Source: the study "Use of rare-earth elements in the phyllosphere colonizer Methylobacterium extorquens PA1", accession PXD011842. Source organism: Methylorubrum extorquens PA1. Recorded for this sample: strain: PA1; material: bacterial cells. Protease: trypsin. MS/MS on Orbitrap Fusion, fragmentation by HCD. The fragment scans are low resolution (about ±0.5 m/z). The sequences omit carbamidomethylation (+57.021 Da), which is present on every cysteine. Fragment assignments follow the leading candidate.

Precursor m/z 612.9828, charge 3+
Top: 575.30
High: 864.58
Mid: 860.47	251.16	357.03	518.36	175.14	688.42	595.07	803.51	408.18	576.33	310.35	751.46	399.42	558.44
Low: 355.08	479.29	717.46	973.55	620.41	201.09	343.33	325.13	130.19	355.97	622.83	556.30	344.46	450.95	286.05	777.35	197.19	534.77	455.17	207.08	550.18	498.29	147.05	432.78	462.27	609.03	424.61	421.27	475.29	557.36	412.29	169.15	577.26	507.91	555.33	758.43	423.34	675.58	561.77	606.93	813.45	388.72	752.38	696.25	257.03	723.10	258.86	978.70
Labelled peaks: y1 = 175.14, y5 = 518.36, y6 = 575.30, y7 = 688.42, y8 = 803.51, y9 = 860.47, y10 = 973.55, b3 = 408.18, b4 = 555.33, b6 = 751.46, b7 = 864.58, b11-18^2 = 622.83, a2 = 251.16, y6 isotope = 576.33, b6 isotope = 752.38
Best candidate: MFEFPVLIGDIGGTNAR [99%]
Modifications: none
Chemical formula: C83H129N21O24S
Mass error: +1.4 ppm
Bonds covered: 10 of 16
Precursor neutral mass: 1835.927 Da